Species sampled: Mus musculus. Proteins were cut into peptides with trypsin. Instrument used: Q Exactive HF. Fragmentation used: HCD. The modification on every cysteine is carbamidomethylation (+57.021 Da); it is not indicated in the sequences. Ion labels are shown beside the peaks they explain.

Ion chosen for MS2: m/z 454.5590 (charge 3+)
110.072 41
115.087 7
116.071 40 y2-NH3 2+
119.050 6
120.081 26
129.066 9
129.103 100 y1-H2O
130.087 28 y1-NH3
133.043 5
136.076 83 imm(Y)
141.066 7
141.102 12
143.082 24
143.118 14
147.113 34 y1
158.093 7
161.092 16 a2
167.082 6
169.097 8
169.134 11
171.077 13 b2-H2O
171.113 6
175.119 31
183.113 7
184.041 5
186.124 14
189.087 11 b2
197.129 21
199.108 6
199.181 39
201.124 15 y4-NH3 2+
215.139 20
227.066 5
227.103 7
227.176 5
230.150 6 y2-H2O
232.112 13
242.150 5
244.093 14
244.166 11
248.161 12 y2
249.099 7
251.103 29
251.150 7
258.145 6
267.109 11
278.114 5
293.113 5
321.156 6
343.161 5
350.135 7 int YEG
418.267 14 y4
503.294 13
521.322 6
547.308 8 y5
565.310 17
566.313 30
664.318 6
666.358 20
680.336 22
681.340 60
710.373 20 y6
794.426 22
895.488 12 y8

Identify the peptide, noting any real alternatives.
STDYGKYEGLTK
Estimated confidence: 99%

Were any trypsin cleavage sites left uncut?
Cleavage did not occur after K6; the total is 1.

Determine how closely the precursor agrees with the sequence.
Calculation gives m/z 454.5576, hence an error of +3.0 ppm.

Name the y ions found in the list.
y1, y2, y4, y5, y6 and y8.

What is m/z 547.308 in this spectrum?
Assignment for m/z 547.308: y5, i.e. the last 5 residues (EGLTK), charge 1+.